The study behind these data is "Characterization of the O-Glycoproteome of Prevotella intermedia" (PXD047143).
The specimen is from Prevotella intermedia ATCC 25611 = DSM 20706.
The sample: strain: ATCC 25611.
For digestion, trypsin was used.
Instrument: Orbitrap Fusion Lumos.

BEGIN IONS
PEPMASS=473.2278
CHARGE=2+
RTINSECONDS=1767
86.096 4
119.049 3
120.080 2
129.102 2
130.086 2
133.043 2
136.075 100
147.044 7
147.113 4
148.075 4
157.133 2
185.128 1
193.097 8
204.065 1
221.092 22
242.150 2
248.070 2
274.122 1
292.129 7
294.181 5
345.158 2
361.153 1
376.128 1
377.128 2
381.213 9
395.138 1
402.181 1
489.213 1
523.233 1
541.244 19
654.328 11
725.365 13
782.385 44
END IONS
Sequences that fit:
1. YGAIC[Carbamidomethyl]SFK 99%
PTMs: carbamidomethylation on C5
Formula: C43H64N10O12S
Precursor mass error: -1.6 ppm
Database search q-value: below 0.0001
Neutral mass: 944.441 Da
Order not shown by the fragments: none
Fragment assignments:
* 86.10 = imm(L/I)
* 120.08 = imm(F)
* 129.10 = y1-H2O
* 130.09 = y1-NH3
* 133.04 = imm(C(cam))
* 136.08 = imm(Y)
* 147.11 = y1
* 157.13 = internal AI-CO
* 185.13 = internal AI
* 193.10 = a2
* 221.09 = b2
* 242.15 = internal GAI
* 248.07 = internal C[Carbamidomethyl]S
* 274.12 = b3-H2O
* 292.13 = b3
* 294.18 = y2
* 345.16 = internal AIC[Carbamidomethyl]
* 361.15 = internal IC[Carbamidomethyl]S
* 377.13 = internal C[Carbamidomethyl]SF-H2O
* 381.21 = y3
* 395.14 = internal C[Carbamidomethyl]SF
* 402.18 = internal GAIC[Carbamidomethyl]
* 523.23 = y4-H2O
* 541.24 = y4
* 654.33 = y5
* 725.37 = y6
* 782.39 = y7